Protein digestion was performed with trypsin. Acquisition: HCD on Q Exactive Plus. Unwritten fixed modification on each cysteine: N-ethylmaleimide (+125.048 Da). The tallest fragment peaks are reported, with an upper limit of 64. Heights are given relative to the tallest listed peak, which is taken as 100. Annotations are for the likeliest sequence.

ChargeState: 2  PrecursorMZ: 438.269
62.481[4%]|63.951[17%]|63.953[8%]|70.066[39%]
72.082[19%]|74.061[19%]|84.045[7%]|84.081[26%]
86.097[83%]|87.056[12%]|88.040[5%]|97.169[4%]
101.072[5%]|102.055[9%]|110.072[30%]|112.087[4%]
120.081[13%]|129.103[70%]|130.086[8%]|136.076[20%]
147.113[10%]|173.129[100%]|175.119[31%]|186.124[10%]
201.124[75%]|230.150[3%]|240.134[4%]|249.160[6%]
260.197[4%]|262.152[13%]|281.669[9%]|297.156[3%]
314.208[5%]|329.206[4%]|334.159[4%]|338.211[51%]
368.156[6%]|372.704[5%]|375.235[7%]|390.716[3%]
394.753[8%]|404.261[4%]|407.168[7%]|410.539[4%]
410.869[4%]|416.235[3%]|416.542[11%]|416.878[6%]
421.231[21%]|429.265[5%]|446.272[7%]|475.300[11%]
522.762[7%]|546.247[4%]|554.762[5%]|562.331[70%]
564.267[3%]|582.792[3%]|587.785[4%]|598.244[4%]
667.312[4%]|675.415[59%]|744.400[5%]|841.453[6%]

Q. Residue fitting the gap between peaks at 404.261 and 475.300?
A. For a gap of 71.039, the match is alanine (A), with residue mass 71.037.

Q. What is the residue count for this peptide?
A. It contains 8 residues.

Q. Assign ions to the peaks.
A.
175.119 y1 +R
404.261 y3 +TK
475.300 y4 +A
562.331 y5 +S
281.669 y5 2+
675.415 y6 +L
338.211 y6 2+
394.753 y7 2+ +L
201.124 b2 +SL
314.208 b3 +L
329.206 y6-H2O 2+
173.129 a2
429.265 p-H2O 2+
230.150 int TK
74.061 imm T
84.081 imm K-NH3
86.097 imm L/I
112.087 imm R-NH3

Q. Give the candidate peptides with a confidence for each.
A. SLLSATKR
Estimated confidence: 99%

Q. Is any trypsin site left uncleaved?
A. The number of missed sites is 1: after K7.